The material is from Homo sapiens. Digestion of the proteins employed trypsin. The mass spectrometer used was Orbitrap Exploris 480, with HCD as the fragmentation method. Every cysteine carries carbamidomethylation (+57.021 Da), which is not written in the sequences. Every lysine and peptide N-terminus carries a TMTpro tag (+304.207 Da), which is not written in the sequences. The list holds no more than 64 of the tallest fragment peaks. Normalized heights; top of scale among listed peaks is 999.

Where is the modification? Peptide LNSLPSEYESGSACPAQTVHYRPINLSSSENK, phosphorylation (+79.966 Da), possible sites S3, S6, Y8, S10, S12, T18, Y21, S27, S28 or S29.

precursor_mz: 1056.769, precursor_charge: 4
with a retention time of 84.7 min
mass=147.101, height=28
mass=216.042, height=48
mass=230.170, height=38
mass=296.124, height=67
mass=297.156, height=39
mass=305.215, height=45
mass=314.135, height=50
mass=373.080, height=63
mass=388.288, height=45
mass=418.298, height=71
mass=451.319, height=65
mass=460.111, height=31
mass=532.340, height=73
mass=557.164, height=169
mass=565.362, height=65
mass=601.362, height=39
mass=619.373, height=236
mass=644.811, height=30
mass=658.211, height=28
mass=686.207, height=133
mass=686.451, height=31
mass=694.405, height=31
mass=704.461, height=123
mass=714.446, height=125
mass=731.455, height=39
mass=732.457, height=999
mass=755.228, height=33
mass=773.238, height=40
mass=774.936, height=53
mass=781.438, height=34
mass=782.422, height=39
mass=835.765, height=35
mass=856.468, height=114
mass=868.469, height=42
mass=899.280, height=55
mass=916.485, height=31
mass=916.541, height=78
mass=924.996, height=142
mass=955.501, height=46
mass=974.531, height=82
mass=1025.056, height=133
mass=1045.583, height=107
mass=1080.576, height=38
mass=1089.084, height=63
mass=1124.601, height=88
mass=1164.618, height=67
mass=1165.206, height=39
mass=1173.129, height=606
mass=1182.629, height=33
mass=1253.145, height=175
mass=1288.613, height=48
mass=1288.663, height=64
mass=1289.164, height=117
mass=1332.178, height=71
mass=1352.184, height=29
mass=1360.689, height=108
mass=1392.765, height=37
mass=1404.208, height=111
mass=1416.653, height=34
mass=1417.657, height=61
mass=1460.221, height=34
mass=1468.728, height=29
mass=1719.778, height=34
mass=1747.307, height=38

Modification site Y8, peptide LNSLPSEY(ph)ESGSACPAQTVHYRPINLSSSENK. A fit to b6+ at 916.541 and b7+ at 1045.583 is obtained with Y8 and not with S6. Supporting ion data: b8+ at 1288.613, y23++ at 1404.208 and b9+ at 1417.657. Fit: Y8, not S10. Fits Y8, not S12: y21++ at 1332.178, y22++ at 1360.689 and y23++ at 1404.208.

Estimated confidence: high
Annotated peaks: 451.32 y1+; 565.36 y2+; 694.41 y3+; 781.44 y4+; 868.47 y5+; 955.50 y6+; 1182.63 y8+; 1392.77 y10+; 774.94 y11++; 856.47 y12++; 925.00 y13++; 974.53 y14++; 1025.06 y15++; 1089.08 y16++; 1124.60 y17++; 1173.13 y18++; 782.42 y18+++; 1253.15 y19++; 835.77 y19+++; 1288.66 y20++; 1332.18 y21++; 1360.69 y22++; 1404.21 y23++; 1468.73 y24++; 418.30 b1+; 532.34 b2+; 619.37 b3+; 732.46 b4+; 916.54 b6+; 1045.58 b7+; 1288.61 b8+; 1417.66 b9+; 1719.78 b13+; 1416.65 b22++; 1164.62 y8-H2O+; 916.49 y13-NH3++; 1080.58 y16-NH3++; 1352.18 y22-NH3++; 1460.22 y24-NH3++; 601.36 b3-H2O+; 714.45 b4-H2O+; 704.46 a4+; 296.12 int(PSE-H2O); 297.16 int(PAQ); 314.14 int(PSE); 373.08 int(EY(ph)); 460.11 int(SEY(ph)); 557.16 int(PSEY(ph)); 686.21 int(PSEY(ph)E); 773.24 int(PSEY(ph)ES); 216.04 Imm-Y(ph); 305.22 whole tag; 1289.16 y20++ isotope